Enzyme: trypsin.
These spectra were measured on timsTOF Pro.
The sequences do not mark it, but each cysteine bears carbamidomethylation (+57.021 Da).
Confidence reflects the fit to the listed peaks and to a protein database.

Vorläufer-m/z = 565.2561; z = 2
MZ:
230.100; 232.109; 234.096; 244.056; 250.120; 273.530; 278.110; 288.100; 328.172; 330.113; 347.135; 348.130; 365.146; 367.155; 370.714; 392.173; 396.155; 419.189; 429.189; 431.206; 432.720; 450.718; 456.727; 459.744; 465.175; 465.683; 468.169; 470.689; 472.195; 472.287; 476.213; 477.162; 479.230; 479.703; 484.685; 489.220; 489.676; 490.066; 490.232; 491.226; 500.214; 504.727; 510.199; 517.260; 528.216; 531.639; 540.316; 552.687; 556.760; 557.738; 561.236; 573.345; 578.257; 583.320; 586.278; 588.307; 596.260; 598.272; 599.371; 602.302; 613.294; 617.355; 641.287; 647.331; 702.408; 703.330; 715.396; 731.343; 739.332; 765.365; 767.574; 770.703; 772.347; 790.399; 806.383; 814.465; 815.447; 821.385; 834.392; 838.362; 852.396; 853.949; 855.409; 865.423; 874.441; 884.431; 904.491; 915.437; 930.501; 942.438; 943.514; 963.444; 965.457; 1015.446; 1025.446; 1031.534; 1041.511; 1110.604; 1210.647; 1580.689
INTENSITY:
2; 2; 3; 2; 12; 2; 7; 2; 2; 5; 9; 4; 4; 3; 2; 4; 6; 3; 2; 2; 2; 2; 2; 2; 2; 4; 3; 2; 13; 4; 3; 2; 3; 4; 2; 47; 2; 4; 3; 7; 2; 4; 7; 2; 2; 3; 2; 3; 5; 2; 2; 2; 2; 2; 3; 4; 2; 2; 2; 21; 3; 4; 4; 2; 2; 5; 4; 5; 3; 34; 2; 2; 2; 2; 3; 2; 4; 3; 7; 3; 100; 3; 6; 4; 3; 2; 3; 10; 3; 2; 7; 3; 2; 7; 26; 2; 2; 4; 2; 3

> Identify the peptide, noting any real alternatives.
NYSYIPCGR
Confidence: 99%
Alternatives: n/a

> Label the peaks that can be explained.
250.120 a2
278.110 b2
347.135 b3-H2O
365.146 b3
392.173 y3
472.195 y4-NH3
489.220 y4
510.199 b4-H2O
602.302 y5
613.294 a5
641.287 b5
765.365 y6
834.392 y7-H2O
852.396 y7

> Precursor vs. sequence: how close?
The mass error is -4.1 ppm, as the calculated m/z is 565.2584.

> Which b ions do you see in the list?
b2, b3 and b5.